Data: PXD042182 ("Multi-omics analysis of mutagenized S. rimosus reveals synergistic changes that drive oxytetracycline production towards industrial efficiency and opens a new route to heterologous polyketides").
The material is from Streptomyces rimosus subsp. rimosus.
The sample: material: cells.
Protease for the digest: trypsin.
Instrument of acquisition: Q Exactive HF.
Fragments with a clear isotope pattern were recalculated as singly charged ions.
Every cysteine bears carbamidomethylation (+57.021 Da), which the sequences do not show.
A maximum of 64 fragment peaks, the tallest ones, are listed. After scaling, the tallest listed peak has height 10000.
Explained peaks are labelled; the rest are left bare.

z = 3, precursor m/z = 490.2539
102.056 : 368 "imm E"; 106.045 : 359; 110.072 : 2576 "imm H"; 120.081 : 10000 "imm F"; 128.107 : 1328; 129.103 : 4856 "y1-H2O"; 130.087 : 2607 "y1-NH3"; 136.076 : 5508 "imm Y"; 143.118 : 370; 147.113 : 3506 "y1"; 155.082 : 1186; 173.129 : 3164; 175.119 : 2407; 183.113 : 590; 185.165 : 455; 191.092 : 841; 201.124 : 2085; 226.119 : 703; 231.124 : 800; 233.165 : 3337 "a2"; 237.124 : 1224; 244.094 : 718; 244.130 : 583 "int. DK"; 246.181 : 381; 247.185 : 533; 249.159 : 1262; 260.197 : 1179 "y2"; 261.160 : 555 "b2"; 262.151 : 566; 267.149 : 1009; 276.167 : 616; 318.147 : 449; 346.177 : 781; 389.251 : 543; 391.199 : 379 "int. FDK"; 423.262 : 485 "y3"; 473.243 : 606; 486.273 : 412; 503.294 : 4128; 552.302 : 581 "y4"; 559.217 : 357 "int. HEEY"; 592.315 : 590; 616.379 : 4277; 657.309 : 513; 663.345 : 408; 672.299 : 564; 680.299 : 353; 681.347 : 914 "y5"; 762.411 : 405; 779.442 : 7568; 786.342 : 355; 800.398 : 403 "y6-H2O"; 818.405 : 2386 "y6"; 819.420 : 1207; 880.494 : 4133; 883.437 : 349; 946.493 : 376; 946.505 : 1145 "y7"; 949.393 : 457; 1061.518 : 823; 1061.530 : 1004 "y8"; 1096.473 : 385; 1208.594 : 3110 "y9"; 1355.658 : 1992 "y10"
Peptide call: LFFDKHEEYLK (confidence 0.99)
Mods: none; Formula: C71H101N15O19; Theoretical neutral mass: 1467.7398 Da; Precursor error: +0.0 ppm; Intensity explained: 49%; From protein: Oligopeptide-binding protein OppA (oppA2, A0ABY3YZP0); Taxon: Streptomyces rimosus; Order not shown by the fragments: none